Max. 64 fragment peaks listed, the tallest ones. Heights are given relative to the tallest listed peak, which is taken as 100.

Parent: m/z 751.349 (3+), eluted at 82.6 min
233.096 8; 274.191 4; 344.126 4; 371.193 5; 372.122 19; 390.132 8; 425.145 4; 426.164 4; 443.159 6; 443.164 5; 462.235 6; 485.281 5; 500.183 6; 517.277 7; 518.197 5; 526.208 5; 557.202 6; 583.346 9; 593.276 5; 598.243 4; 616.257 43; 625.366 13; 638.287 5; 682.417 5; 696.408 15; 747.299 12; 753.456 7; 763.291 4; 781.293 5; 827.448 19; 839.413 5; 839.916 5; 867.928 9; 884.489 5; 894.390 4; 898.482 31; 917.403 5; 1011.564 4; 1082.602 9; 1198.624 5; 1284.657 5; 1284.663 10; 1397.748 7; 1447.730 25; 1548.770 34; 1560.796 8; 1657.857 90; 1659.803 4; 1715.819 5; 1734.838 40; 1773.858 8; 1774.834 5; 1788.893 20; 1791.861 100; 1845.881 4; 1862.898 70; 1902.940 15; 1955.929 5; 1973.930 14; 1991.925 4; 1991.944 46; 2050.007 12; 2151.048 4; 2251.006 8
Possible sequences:
1. EMEAGGETYSDAIAMAHDLIK: very high, 99%
Modified residues: none | Share of listed intensity explained: 61% | Residues whose order the peaks leave open: E1-M2, S10-D11, H17-K21
Fragment matches: 625.37 y5; 696.41 y6; 827.45 y7; 898.48 y8; 1011.56 y9; 1082.60 y10; 1284.66 y12; 1447.73 y13; 1548.77 y14; 839.41 y15(2+); 1734.84 y16; 867.93 y16(2+); 1791.86 y17; 1862.90 y18; 1991.94 y19; 390.13 b3; 518.20 b5; 1659.80 y15-H2O; 1773.86 y17-H2O; 1774.83 y17-NH3; 1845.88 y18-NH3; 1973.93 y19-H2O; 372.12 b3-H2O; 443.16 b4-H2O; 500.18 b5-H2O; 557.20 b6-H2O; 233.10 a2; 371.19 DAIA internal; 839.92 y15(2+)+i

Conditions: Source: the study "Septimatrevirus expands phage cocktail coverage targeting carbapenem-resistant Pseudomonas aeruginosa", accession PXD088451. The protease here was trypsin. Acquired on timsTOF HT.